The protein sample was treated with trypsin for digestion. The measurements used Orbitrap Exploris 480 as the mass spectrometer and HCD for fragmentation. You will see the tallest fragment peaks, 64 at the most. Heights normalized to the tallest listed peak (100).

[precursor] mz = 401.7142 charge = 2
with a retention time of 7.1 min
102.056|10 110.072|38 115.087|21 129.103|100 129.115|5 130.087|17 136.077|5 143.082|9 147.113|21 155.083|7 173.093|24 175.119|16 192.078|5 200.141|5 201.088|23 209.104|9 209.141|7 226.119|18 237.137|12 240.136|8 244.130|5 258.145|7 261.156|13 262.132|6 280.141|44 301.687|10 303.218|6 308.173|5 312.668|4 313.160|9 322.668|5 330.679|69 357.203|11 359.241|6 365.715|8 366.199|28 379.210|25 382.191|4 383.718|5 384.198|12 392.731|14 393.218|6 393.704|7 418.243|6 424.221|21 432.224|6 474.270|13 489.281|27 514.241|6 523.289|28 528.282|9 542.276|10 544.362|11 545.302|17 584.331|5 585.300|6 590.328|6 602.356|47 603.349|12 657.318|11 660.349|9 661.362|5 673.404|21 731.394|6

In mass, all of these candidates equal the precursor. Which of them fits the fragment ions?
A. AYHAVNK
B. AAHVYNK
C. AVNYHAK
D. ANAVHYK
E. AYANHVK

(B)
The counts of b and y ions that match are 5 for A, 12 for B, 3 for C, 3 for D and 3 for E.

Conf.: 0.99
Fragment assignments:
147.113,y1
261.156,y2
424.221,y3
523.289,y4
660.349,y5
330.679,y5++
731.394,y6
366.199,y6++
143.082,b2
280.141,b3
379.210,b4
542.276,b5
129.103,y1-H2O
130.087,y1-NH3
244.130,y2-NH3
262.132,b3-H2O
115.087,a2
308.173,int(AHV)
514.241,int(HVYN)
110.072,imm. H
136.077,imm. Y